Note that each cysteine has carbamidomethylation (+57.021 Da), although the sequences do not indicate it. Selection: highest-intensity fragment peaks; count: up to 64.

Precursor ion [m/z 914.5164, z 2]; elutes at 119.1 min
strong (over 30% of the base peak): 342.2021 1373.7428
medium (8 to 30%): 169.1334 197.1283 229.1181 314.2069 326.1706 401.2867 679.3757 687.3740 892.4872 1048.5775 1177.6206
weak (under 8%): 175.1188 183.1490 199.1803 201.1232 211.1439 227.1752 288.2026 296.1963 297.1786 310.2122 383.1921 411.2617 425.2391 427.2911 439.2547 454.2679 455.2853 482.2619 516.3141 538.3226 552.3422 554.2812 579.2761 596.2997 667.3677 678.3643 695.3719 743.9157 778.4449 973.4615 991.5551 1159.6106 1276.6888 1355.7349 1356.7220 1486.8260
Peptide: IDILPVEGVNVYDILR (0.99)
Modified residues: none; Molecular formula: C84H138N20O25; Mass error: +2.2 ppm; Backbone bonds with an ion: 14 of 15; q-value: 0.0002
Assigned peaks:
175.1188 y1
288.2026 y2
401.2867 y3
516.3141 y4
679.3757 y5
778.4449 y6
892.4872 y7
991.5551 y8
1048.5775 y9
1177.6206 y10
1276.6888 y11
1373.7428 y12
687.3740 y12 2+
1486.8260 y13
743.9157 y13 2+
229.1181 b2
342.2021 b3
455.2853 b4
552.3422 b5
1159.6106 y10-H2O
1355.7349 y12-H2O
1356.7220 y12-NH3
678.3643 y12-H2O 2+
201.1232 a2
314.2069 a3
427.2911 a4
169.1334 internal PV-CO
183.1490 internal LP-CO
197.1283 internal PV
199.1803 internal IL-CO
211.1439 internal LP
227.1752 internal IL
310.2122 internal LPV
326.1706 internal PVE
383.1921 internal PVEG
439.2547 internal DILP
482.2619 internal PVEGV
596.2997 internal PVEGVN

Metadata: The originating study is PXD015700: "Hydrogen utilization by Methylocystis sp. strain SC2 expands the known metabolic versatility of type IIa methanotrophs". The sample material stems from Methylocystis hydrogenophila. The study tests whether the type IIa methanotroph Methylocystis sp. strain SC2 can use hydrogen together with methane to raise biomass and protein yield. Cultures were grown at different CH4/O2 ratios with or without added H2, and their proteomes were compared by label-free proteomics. Experimental condition: strain: SC2; material: cells. Enzymatic digestion was performed using trypsin. The instrument was Q Exactive.